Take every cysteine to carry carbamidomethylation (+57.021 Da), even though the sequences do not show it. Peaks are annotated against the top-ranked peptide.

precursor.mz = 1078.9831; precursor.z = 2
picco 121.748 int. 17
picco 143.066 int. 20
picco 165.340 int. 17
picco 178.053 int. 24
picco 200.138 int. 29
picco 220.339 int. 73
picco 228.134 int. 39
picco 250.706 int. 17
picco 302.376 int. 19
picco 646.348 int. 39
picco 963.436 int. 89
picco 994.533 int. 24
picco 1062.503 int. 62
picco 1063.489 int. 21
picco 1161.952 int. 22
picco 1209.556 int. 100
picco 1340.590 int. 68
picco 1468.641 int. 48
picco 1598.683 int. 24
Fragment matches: 646.348: y6, 963.436: y9 +SDD, 1062.503: y10 +V, 1209.556: y11 +F, 1340.590: y12 +M, 1468.641: y14 +GA, 228.134: b2 +NL, 200.138: a2
Possible sequences:
1) NLTCAEGAMFVSDDSALAER | 90%
Theoretical neutral mass: 2155.9514 Da
Precursor mass error: +0.1 ppm
Explained intensity: 63%
Bonds covered: 7 of 19
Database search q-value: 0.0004
Order not shown by the fragments: N1-L2, T3-E6, G7-A8, S12-D14, S15-R20

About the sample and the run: Cleavage enzyme: trypsin. Note that the instrument was Orbitrap Fusion. Where isotope peaks gave a fragment's charge, it was converted to its singly charged m/z.